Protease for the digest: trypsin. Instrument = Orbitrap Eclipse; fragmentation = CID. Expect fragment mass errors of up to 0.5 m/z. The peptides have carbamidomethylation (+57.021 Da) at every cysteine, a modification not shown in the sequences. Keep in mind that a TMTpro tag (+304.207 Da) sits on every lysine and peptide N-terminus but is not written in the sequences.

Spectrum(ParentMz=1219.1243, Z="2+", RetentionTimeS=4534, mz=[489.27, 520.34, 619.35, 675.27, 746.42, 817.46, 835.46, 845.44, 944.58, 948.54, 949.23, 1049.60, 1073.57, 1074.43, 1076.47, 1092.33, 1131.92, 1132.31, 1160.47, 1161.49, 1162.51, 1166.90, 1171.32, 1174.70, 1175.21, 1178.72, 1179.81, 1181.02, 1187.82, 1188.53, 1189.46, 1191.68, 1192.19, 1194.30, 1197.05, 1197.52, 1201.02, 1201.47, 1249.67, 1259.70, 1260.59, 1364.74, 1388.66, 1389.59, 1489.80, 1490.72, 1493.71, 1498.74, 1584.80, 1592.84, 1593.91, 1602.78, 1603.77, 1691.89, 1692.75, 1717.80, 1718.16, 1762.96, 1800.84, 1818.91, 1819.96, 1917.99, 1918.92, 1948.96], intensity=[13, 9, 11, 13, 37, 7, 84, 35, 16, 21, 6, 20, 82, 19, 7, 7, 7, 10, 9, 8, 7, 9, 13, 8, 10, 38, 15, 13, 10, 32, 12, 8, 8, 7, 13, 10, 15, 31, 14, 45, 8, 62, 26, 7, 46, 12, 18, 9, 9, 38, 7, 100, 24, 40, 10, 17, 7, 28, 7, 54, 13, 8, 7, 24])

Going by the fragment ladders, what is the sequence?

With a charge of 2+, the precursor at m/z 1219.1243 amounts to 2436.234 Da as a neutral molecule.

y ladder from the C-terminus, baseline water + proton = 19.018:
y? 489.27: +470.25 = a gap of unknown composition
y? 675.27: +186.00 = a gap, perhaps W, or A + D, or E + G, or S + V
y? 746.42: +71.15 = A
y? 845.44: +99.02 = V
y? 944.58: +99.14 = V
y? 1073.57: +128.99 = E
y? 1188.53: +114.96 = D
y? 1259.70: +71.17 = A
y? 1388.66: +128.96 = E
y? 1489.80: +101.14 = T
y? 1602.78: +112.98 = L/I
y? 1717.80: +115.02 = D
y? 1818.91: +101.11 = T
y? 1917.99: +99.08 = V
Step from the final y ion to the whole peptide (MH+): 519.25 = a gap, perhaps N + T, or Q + S, after taking off the terminal +304.21

Here is the b series, read from the N-terminus and starting from a proton (1.007):
b2 520.34: +519.33 = a gap, perhaps N + T, or Q + S, after taking off the terminal +304.21
b3 619.35: +99.01 = V
b5 835.46: +216.11 = a gap, perhaps D + T, or E + S
b6 948.54: +113.08 = L/I
b7 1049.60: +101.06 = T
b8 1178.72: +129.12 = E
b9 1249.67: +70.95 = A
b10 1364.74: +115.07 = D
b11 1493.71: +128.97 = E
b12 1592.84: +99.13 = V
b13 1691.89: +99.05 = V
b14 1762.96: +71.07 = A
b15 1819.96: +57.00 = G
b16 1948.96: +129.00 = E
(MH+ - H2O) less the final b ion: 470.27 = a gap of unknown composition

Reading, N- to C-terminus: {519.33}VTDLTEADEVVAGE{470.25} (unresolved stretches are given as masses). L stands for leucine or isoleucine, which have the same mass.

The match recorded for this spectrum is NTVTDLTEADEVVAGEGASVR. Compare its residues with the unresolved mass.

The gap of 519.33 is [TMTpro]-NT, calculated 519.298.
The gap of 470.25 is GASVR, calculated 470.260.
Peptide mass: 2436.230 Da (calculated).

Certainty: 0.99
Matched peaks: 489.27 y5; 520.34 b2; 619.35 b3; 675.27 y7; 746.42 y8; 817.46 b5-18; 835.46 b5; 845.44 y9; 944.58 y10; 948.54 b6; 1049.60 b7; 1073.57 y11; 1074.43 y11+i; 1178.72 b8; 1179.81 b8+i; 1188.53 y12; 1189.46 y12+i; 1249.67 b9; 1259.70 y13; 1260.59 y13+i; 1364.74 b10; 1388.66 y14; 1389.59 y14+i; 1489.80 y15; 1490.72 y15+i; 1493.71 b11; 1584.80 y16-18; 1592.84 b12; 1593.91 b12+i; 1602.78 y16; 1603.77 y16+i; 1691.89 b13; 1692.75 b13+i; 1717.80 y17; 1762.96 b14; 1800.84 y18-18; 1818.91 y18; 1819.96 b15; 1917.99 y19; 1918.92 y19+i; 1948.96 b16